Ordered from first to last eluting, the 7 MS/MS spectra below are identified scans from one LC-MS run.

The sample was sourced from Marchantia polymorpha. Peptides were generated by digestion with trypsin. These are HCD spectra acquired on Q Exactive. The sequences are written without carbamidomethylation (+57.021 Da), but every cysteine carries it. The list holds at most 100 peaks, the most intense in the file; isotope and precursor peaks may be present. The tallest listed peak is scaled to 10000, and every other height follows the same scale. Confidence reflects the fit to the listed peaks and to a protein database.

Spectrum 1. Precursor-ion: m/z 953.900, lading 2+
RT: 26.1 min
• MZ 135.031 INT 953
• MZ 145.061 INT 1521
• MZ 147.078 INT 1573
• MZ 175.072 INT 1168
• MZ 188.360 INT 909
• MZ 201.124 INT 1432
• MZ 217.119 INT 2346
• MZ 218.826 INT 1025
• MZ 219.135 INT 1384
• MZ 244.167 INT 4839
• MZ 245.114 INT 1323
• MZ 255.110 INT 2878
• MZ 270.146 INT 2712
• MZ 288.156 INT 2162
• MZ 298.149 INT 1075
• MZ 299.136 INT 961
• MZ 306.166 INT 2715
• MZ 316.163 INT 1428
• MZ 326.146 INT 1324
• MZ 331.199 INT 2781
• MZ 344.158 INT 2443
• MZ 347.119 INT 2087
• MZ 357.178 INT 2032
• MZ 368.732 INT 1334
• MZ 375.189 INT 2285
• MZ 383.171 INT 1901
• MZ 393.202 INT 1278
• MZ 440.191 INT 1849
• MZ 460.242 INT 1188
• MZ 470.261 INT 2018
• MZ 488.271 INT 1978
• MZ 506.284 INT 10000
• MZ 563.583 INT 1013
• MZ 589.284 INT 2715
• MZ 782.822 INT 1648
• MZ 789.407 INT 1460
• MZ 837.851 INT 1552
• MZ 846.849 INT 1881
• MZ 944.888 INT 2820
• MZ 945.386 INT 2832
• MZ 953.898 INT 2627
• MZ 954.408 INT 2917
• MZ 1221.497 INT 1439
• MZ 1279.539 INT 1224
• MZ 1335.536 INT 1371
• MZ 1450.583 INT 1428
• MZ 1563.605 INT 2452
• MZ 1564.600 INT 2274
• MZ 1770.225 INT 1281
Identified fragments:
- y2 +PK, 244.167
- y3 +S, 331.199
- y4 +E, 460.242
- y5 +E, 589.284
- y7 +SI, 789.407
- b2 +SG, 145.061
- b5 +AGA, 344.158
- y19-NH3++, 837.851
- b4-H2O, 255.110
- b5-H2O, 326.146
- b6-H2O, 383.171
- b7-H2O, 440.191
- a5, 316.163
- precursor-H2O++, 944.888
- precursor++, 953.898
- precursor-H2O++ isotope, 945.386
- precursor++ isotope, 954.408
Possible sequences:
- SGAGAGGGGGGSDDDSIEESPK [0.90]

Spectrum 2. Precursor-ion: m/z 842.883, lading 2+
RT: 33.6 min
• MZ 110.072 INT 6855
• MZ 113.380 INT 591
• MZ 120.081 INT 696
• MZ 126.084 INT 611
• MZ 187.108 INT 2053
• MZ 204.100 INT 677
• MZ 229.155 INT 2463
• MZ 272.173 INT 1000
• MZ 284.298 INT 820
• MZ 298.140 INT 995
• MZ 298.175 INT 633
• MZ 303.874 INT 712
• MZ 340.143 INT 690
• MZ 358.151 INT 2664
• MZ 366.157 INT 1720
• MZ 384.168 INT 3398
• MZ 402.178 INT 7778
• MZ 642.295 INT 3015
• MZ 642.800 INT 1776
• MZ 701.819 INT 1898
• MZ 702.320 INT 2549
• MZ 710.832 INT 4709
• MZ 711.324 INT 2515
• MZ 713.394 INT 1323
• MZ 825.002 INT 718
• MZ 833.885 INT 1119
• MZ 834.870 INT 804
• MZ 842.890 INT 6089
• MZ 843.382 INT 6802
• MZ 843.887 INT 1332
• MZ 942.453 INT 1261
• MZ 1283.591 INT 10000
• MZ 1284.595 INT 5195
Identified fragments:
- y2 +PR, 272.173
- y6, 713.394
- y8 +ND, 942.453
- y11 +PED, 1283.591
- y11++, 642.295
- y12++ +H, 710.832
- b3 +YTH, 402.178
- y12-H2O++, 701.819
- y12-NH3++, 702.320
- b3-H2O, 384.168
- precursor-H2O++, 833.885
- precursor++, 842.890
- imm. H, 110.072
- y11++ isotope, 642.800
- y11 isotope, 1284.595
Possible sequences:
- YTHPEDNDVEVNPR [0.90]

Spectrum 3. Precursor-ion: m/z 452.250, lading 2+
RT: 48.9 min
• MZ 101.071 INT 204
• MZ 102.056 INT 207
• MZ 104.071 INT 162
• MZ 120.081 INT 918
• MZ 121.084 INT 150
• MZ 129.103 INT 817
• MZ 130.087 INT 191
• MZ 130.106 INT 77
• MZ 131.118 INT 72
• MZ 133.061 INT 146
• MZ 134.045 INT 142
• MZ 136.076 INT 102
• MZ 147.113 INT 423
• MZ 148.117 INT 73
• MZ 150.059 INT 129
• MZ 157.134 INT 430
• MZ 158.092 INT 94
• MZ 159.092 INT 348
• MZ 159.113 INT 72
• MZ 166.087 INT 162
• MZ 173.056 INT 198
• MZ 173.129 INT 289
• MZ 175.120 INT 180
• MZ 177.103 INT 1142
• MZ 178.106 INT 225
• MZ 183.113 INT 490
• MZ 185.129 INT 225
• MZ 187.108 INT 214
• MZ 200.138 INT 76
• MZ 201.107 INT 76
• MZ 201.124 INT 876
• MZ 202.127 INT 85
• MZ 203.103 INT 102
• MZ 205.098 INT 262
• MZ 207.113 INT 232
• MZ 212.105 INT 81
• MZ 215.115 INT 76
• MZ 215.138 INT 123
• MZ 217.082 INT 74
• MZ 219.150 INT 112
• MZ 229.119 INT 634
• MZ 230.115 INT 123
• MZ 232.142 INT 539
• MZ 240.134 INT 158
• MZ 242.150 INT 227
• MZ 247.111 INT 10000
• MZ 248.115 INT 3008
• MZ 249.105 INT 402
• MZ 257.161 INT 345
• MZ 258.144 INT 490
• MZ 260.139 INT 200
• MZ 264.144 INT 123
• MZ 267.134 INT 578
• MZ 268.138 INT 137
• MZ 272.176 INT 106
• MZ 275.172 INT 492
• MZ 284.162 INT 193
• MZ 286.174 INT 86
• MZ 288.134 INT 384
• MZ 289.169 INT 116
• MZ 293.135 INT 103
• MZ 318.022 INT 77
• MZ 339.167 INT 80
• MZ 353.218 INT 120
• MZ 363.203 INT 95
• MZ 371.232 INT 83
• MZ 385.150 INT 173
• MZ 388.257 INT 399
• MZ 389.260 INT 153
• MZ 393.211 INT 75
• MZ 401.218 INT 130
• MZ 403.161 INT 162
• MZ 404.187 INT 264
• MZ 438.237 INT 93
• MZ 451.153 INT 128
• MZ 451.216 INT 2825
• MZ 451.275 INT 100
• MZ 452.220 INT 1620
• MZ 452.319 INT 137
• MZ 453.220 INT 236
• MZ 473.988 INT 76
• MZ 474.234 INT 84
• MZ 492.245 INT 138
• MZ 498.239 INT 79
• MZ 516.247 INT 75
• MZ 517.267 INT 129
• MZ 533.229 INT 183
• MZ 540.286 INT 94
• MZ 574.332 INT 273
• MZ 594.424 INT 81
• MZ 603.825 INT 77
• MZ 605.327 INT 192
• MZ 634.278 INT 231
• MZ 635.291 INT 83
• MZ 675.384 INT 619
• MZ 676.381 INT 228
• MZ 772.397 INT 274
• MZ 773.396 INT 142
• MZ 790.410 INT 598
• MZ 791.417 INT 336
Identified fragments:
- y1 +K, 147.113
- y2 +Q, 275.172
- y3 +L, 388.257
- y4 +W, 574.332
- y5 +T, 675.384
- y6 +D, 790.410
- b2 +LD, 229.119
- b4 +TW, 516.247
- y1-H2O, 129.103
- y1-NH3, 130.087
- y2-H2O, 257.161
- y2-NH3, 258.144
- y3-NH3, 371.232
- y6-H2O, 772.397
- b4-H2O, 498.239
- a2, 201.124
- DTW-H2O internal, 385.150
- TWL internal, 401.218
- DTW internal, 403.161
- imm. Q, 101.071
- imm. W, 159.092
- y1-H2O isotope, 130.106
- y1 isotope, 148.117
- a2 isotope, 202.127
- y3 isotope, 389.260
- y5 isotope, 676.381
- y6-H2O isotope, 773.396
- y6 isotope, 791.417
Possible sequences:
- LDTWLQK [0.99]

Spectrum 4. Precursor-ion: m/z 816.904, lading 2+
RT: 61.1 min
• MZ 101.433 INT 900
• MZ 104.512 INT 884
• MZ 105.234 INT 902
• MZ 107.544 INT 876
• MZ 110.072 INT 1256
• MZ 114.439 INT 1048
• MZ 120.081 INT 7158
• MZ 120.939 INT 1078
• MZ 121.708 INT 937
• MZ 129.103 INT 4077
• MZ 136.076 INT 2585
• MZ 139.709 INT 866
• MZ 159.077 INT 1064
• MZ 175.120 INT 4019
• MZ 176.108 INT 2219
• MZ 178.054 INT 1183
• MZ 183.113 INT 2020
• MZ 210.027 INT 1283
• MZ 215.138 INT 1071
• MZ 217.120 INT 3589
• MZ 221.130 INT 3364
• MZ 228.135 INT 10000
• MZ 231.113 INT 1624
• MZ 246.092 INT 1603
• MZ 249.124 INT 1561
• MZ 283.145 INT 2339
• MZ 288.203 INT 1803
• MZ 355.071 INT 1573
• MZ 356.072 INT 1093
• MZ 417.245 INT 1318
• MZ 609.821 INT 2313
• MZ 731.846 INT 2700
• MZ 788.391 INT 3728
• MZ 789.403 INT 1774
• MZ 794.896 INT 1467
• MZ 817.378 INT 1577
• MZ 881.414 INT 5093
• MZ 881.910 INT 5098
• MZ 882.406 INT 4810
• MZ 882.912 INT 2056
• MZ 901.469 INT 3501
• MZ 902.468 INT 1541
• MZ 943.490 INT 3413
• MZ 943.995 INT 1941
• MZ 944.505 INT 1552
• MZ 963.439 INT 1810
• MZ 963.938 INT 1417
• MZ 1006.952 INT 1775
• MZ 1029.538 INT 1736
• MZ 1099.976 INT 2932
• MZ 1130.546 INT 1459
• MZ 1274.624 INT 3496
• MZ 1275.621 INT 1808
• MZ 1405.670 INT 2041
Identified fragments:
- y1 +R, 175.120
- y2 +L, 288.203
- y3 +E, 417.245
- y6 +NEQ, 788.391
- y7 +L, 901.469
- y8 +Q, 1029.538
- y11 +GST, 1274.624
- y12 +M, 1405.670
- b2 +LN, 228.135
- y7 isotope, 902.468
- y11 isotope, 1275.621
Possible sequences:
- LNMGSTQLNEQELR [0.99]

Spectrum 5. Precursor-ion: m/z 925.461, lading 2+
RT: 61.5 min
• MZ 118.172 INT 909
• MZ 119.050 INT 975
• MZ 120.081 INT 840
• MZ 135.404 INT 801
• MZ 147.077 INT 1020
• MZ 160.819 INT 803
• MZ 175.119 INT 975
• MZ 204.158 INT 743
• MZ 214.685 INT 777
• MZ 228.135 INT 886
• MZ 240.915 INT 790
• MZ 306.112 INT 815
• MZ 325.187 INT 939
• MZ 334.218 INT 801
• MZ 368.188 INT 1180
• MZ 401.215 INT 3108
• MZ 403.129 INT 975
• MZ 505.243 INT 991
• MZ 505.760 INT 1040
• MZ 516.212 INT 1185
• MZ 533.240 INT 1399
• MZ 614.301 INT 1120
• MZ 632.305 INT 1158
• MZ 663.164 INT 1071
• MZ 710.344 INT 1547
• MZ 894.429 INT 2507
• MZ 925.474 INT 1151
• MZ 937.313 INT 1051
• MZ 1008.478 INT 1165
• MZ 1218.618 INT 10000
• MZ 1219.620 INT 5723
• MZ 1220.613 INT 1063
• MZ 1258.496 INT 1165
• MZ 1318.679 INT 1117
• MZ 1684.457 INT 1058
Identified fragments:
- y1 +R, 175.119
- y3 +PE, 401.215
- y6 +PPD, 710.344
- y8 +PS, 894.429
- y9 +N, 1008.478
- y11 +PI, 1218.618
- b2 +LN, 228.135
- b5 +M[+15.9949]SA, 533.240
- b6 +V, 632.305
- b5-NH3, 516.212
- b6-H2O, 614.301
- a5, 505.243
- M[+15.9949]SA internal, 306.112
- PIN internal, 325.187
- y11 isotope, 1219.620
- y11 2nd isotope, 1220.613
Possible sequences:
- LNM[+15.9949]SAVPINPSPPDPER [0.99]

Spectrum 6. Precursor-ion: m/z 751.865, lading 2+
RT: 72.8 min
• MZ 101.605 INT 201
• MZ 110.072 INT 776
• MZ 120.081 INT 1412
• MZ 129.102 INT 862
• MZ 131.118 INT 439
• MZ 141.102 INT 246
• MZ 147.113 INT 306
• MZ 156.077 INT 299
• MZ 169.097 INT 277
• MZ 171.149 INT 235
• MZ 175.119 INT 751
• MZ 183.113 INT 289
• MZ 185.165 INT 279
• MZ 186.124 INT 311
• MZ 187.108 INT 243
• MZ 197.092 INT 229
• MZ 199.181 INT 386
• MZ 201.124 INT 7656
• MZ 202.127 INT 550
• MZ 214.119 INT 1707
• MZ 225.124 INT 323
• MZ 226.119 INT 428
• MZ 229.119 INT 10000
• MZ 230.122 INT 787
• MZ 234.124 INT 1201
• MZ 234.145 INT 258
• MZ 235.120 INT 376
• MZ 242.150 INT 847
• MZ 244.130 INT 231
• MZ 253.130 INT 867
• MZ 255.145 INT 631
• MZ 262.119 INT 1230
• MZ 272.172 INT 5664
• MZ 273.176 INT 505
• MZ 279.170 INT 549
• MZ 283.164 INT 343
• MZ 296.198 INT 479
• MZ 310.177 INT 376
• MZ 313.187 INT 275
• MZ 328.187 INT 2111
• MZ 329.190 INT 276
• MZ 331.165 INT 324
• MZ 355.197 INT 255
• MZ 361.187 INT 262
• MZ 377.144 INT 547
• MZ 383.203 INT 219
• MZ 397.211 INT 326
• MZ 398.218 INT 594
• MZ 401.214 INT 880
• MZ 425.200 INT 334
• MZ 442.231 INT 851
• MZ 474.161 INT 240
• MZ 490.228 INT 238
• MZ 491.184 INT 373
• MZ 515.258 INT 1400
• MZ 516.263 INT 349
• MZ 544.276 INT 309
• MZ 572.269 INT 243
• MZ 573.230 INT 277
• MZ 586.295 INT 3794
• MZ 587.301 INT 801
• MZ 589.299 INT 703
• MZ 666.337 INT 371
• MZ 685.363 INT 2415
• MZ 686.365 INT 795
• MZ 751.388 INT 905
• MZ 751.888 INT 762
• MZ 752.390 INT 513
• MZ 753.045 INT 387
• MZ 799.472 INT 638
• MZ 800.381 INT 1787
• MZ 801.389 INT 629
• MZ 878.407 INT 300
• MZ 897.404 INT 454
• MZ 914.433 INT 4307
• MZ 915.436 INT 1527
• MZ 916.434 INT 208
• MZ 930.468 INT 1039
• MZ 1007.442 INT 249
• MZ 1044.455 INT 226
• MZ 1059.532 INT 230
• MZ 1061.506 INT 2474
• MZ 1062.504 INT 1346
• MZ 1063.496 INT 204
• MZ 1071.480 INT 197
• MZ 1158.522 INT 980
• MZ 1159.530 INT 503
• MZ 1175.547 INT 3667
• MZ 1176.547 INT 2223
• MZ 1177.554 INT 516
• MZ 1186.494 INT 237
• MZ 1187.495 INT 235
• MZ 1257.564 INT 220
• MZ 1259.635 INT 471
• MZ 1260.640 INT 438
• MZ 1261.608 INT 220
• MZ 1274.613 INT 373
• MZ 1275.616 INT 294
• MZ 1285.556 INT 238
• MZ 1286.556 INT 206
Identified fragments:
- y1 +R, 175.119
- y2 +P, 272.172
- y3 +E, 401.214
- y4 +N, 515.258
- y5 +A, 586.295
- y6 +V, 685.363
- y8 +ND, 914.433
- y9 +F, 1061.506
- y10 +N, 1175.547
- y11 +V, 1274.613
- b2 +DL, 229.119
- b3 +V, 328.187
- b4 +N, 442.231
- b5 +F, 589.299
- y2-NH3, 255.145
- y3-H2O, 383.203
- y8-NH3, 897.404
- y10-NH3, 1158.522
- b3-H2O, 310.177
- b4-NH3, 425.200
- b5-NH3, 572.269
- a2, 201.124
- VN-CO internal, 186.124
- VN internal, 214.119
- NF-CO internal, 234.124
- NF internal, 262.119
- VNF internal, 361.187
- FND internal, 377.144
- imm. F, 120.081
- a2 isotope, 202.127
- b2 isotope, 230.122
- y2 isotope, 273.176
- b3 isotope, 329.190
- y4 isotope, 516.263
- y5 isotope, 587.301
- y6 isotope, 686.365
- y8 isotope, 915.436
- y8 2nd isotope, 916.434
- y9 isotope, 1062.504
- y10-NH3 isotope, 1159.530
- y10 isotope, 1176.547
- y10 2nd isotope, 1177.554
- y11 isotope, 1275.616
Possible sequences:
- DLVNFNDVANEPR [0.99]

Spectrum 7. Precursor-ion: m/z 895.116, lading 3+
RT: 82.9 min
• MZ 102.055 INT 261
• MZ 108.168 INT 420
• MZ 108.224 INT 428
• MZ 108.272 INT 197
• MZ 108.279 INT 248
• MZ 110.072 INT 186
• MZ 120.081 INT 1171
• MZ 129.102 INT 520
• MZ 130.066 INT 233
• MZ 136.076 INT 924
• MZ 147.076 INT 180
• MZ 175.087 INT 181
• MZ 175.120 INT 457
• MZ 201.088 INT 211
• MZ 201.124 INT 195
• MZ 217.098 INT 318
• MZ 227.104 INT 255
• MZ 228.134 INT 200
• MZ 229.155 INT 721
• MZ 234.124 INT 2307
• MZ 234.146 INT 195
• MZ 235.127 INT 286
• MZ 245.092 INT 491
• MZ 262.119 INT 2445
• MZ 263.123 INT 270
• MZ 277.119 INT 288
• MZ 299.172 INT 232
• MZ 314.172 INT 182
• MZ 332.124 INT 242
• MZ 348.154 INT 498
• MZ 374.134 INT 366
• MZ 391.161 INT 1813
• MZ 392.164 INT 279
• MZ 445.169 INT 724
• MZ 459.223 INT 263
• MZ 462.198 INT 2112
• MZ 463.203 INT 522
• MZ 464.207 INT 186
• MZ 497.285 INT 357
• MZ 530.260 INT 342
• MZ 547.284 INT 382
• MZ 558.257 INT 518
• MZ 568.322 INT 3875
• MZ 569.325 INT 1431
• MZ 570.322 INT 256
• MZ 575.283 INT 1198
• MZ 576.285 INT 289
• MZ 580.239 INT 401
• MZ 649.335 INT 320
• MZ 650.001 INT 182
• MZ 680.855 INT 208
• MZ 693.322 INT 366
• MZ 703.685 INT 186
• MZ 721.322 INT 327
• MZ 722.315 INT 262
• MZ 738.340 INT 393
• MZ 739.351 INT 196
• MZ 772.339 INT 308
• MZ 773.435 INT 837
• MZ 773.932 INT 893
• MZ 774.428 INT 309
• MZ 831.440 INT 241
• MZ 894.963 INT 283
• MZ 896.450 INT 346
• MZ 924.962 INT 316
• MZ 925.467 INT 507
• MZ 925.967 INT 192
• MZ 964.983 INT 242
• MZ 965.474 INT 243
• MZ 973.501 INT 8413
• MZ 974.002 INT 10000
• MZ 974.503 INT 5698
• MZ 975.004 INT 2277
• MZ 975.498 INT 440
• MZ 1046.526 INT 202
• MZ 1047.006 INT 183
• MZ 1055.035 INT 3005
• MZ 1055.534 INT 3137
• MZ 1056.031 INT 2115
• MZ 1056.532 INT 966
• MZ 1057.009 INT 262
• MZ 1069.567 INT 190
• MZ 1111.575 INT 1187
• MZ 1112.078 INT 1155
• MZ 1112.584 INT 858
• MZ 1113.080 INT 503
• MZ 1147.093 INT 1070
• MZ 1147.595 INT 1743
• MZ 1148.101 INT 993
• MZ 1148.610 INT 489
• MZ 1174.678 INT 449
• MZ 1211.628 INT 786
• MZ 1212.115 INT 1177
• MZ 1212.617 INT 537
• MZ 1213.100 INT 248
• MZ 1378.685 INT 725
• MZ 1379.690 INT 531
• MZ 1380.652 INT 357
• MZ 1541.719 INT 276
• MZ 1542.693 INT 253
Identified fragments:
- y1 +R, 175.120
- y4 +PPQ, 497.285
- y5 +A, 568.322
- y15++, 773.435
- y18++ +GMD, 924.962
- y19++ +P, 973.501
- y20++ +Y, 1055.035
- y21++ +L, 1111.575
- y22++ +A, 1147.093
- y23++ +E, 1211.628
- b2 +NF, 262.119
- b3 +E, 391.161
- b4 +A, 462.198
- b5 +L, 575.283
- b6 +Y, 738.340
- y19-NH3++, 964.983
- y20-NH3++, 1046.526
- b2-NH3, 245.092
- b3-NH3, 374.134
- b4-NH3, 445.169
- b5-NH3, 558.257
- b6-NH3, 721.322
- a2, 234.124
- EA internal, 201.088
- FE internal, 277.119
- EAL internal, 314.172
- FEA internal, 348.154
- imm. E, 102.055
- imm. F, 120.081
- imm. Y, 136.076
- a2 isotope, 235.127
- b2 isotope, 263.123
- b3 isotope, 392.164
- b4 isotope, 463.203
- b4 2nd isotope, 464.207
- y5 isotope, 569.325
- b5 isotope, 576.285
- y15++ isotope, 773.932
- y15++ 2nd isotope, 774.428
- y18++ isotope, 925.467
- y18++ 2nd isotope, 925.967
- y19++ isotope, 974.002
- y19++ 2nd isotope, 974.503
- y19++ 3rd isotope, 975.004
- y20++ isotope, 1055.534
- y20++ 2nd isotope, 1056.031
- y20++ 3rd isotope, 1056.532
- y21++ isotope, 1112.078
- y21++ 2nd isotope, 1112.584
- y21++ 3rd isotope, 1113.080
- y22++ isotope, 1147.595
- y22++ 2nd isotope, 1148.101
- y22++ 3rd isotope, 1148.610
Possible sequences:
- NFEALYPGMDSAGRPPLALDAPPQR [0.99]